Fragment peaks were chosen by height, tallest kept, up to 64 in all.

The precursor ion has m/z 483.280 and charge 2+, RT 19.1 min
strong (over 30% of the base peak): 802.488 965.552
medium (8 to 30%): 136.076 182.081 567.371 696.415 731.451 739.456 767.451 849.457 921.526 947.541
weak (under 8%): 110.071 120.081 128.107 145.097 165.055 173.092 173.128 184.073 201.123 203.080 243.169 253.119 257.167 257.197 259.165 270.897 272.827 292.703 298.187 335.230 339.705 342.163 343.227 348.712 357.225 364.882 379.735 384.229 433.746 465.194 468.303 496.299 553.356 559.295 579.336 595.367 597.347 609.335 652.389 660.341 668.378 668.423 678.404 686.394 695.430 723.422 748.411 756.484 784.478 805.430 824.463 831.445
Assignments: Imm-Y at 136.08, a2 at 173.13, y1 at 182.08, b2 at 201.12, y2 at 253.12, b4^2 at 257.17, b5-17^2 at 298.19, b6-17^2 at 348.71, b3 at 357.23, b7-17^2 at 384.23, y7^2 at 433.75, b4-17 at 496.30, b5-17 at 595.37, y5 at 609.34, b6-18 at 695.43, b6-17 at 696.42, y6-17 at 748.41, a7 at 756.48, b7-17 at 767.45, b7 at 784.48, y7-17 at 849.46, precursor at 965.55
Putative peptide: VTRRVTAY
Reliability: confident, 99%
Other possibilities: none close
Modifications: none; Chemical formula: C42H72N14O12; Taxon: Homo sapiens; Order not shown by the fragments: V5-T6

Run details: Taxon: Homo sapiens. The sample: material: lung tumor tissue; clinical group: non-small cell lung carcinoma; extract: MHC class I immunoprecipitation (W6/32), eluted peptides. Proteolytic digestion was not part of the sample preparation. Which instrument? orbitrap.